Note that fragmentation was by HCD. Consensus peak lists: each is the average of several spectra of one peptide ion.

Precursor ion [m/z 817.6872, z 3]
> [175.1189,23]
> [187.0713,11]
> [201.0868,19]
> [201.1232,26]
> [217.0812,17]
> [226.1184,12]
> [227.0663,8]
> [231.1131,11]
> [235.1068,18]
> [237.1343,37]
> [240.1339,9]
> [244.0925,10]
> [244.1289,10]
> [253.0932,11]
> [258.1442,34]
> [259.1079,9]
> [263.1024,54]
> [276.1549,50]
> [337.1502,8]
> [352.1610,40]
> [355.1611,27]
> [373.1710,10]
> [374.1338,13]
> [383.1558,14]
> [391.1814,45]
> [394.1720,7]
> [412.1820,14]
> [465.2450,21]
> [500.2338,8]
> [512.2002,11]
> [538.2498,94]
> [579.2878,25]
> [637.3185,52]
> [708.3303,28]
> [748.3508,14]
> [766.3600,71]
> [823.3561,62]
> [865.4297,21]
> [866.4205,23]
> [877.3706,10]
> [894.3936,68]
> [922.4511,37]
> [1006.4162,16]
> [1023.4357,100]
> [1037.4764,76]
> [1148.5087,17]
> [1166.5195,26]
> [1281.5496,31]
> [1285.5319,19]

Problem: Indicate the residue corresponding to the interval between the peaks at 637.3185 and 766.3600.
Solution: A residue mass of 129.0426, that of glutamate (E), matches the observed gap of 129.0415.

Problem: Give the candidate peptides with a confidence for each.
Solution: VHDLNEDAEFDEN(deam)GVEVFDEK [confident, 99%]

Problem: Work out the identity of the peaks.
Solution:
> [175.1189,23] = none
> [187.0713,11] = DA internal
> [201.0868,19] = AE internal
> [201.1232,26] = none
> [217.0812,17] = none
> [226.1184,12] = none
> [227.0663,8] = none
> [231.1131,11] = none
> [235.1068,18] = FD-CO internal
> [237.1343,37] = b(2)
> [240.1339,9] = none
> [244.0925,10] = NE internal
> [244.1289,10] = none
> [253.0932,11] = HD internal
> [258.1442,34] = y(2)-H2O
> [259.1079,9] = none
> [263.1024,54] = FD internal
> [276.1549,50] = y(2)
> [337.1502,8] = none
> [352.1610,40] = b(3)
> [355.1611,27] = none
> [373.1710,10] = y(3)-H2O
> [374.1338,13] = none
> [383.1558,14] = none
> [391.1814,45] = y(3)
> [394.1720,7] = none
> [412.1820,14] = b(7)²⁺
> [465.2450,21] = b(4)
> [500.2338,8] = none
> [512.2002,11] = none
> [538.2498,94] = y(4)
> [579.2878,25] = b(5)
> [637.3185,52] = y(5)
> [708.3303,28] = b(6)
> [748.3508,14] = y(6)-H2O
> [766.3600,71] = y(6)
> [823.3561,62] = b(7)
> [865.4297,21] = y(7)
> [866.4205,23] = y(7) iso1
> [877.3706,10] = b(8)-NH3
> [894.3936,68] = b(8)
> [922.4511,37] = y(8)
> [1006.4162,16] = b(9)-NH3
> [1023.4357,100] = b(9)
> [1037.4764,76] = y(9)
> [1148.5087,17] = y(10)-H2O
> [1166.5195,26] = y(10)
> [1281.5496,31] = y(11)
> [1285.5319,19] = b(11)

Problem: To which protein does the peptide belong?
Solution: RNA polymerase sigma factor RpoS (rpoS, P13445), residues 8 to 28.

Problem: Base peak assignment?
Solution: m/z 1023.4357 represents b(9), namely the first 9 residues (VHDLNEDAE), charge 1+.

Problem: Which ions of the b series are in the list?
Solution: b2, b3, b4, b5, b6, b7, b8, b9 and b11.

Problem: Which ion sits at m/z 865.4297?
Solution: The signal at m/z 865.4297 is annotated y(7): the last 7 residues (VEVFDEK), charge 1+.